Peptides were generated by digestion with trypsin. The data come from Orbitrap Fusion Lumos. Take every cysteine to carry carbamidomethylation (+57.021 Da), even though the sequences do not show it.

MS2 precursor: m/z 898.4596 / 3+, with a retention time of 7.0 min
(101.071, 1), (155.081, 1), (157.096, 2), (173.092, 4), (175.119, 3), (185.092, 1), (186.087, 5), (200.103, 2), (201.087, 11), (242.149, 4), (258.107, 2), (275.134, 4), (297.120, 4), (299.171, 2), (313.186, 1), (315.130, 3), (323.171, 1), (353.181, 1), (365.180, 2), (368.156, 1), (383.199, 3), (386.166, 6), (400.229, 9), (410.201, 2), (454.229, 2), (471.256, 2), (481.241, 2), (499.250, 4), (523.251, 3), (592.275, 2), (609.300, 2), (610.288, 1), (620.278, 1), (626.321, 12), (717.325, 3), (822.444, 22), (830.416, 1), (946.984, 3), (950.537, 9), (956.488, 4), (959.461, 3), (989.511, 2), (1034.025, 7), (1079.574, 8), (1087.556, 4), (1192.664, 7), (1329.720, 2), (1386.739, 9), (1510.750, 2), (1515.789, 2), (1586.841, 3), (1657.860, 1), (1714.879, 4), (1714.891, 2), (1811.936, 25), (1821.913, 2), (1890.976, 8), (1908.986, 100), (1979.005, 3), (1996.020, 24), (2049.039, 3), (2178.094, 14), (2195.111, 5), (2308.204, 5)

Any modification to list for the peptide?
No, there is none to report.

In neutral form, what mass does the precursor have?
2692.357 Da, found by subtracting 1.00728 from the m/z and multiplying the difference by 3.

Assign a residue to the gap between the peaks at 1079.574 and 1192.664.
They sit 113.090 apart, and that matches leucine or isoleucine (L/I) (residue mass 113.084).

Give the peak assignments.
{"y1": 175.119, "y3": 400.229, "y5": 626.321, "y7": 822.444, "y8": 950.537, "y9": 1079.574, "y10": 1192.664, "y11": 1329.720, "y12": 1386.739, "y13": 1515.789, "y15": 1657.860, "y16": 1714.891, "y17": 1811.936, "y18": 1908.986, "y19": 1996.020, "y20^2+": 1034.025, "y21": 2195.111, "y22": 2308.204, "b2": 201.087, "b3": 258.107, "b4": 386.166, "b5": 499.250, "y3-17": 383.199, "y18-18": 1890.976, "y19-17": 1979.005, "y19-18^2+": 989.511, "y20-18": 2049.039, "y21-17": 2178.094, "b4-18": 368.156, "b5-18": 481.241, "b6-18": 609.300, "b6-17": 610.288, "a2": 173.092, "a5": 471.256, "internal-PG": 155.081, "internal-SP-28": 157.096, "internal-SP": 185.092, "internal-GQ": 186.087, "internal-QA": 200.103, "internal-QL": 242.149, "internal-EGQ-18": 297.120, "internal-GQL": 299.171, "internal-LQA": 313.186, "internal-EGQ": 315.130, "internal-PPGA": 323.171, "internal-ASPP": 353.181, "internal-PPGAAE": 523.251, "imm Q": 101.071}

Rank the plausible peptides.
AEGQLQASPPGAAEGHLEKPVPEPQR
Certainty: 99%